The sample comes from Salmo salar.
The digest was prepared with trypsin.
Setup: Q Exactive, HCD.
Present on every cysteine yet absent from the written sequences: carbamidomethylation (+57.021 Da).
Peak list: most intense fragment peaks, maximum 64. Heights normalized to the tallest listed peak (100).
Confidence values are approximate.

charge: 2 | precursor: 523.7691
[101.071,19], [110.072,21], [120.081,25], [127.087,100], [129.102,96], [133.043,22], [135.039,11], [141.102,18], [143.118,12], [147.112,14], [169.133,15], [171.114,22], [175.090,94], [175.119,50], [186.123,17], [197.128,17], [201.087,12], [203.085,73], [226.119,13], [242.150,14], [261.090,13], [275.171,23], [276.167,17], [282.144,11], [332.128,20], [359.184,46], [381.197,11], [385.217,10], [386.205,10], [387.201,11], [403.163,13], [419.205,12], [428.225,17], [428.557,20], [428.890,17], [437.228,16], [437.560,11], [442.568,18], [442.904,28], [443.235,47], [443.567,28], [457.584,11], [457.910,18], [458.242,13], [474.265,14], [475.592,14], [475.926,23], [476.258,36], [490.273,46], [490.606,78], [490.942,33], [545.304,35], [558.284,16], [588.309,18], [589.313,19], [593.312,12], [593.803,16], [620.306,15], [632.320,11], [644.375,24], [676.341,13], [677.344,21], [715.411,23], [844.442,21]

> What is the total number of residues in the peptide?
A total of 11 residues.

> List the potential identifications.
AMEAVAAQGKA, probability 99%

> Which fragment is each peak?
101.07 is imm Q, 175.09 is a2, 203.09 is b2, 242.15 is int AVA, 275.17 is y3, 332.13 is b3, 385.22 is y4-H2O, 386.21 is y4-NH3, 403.16 is b4, 474.27 is y5, 545.30 is y6, 644.38 is y7, 715.41 is y8, 844.44 is y9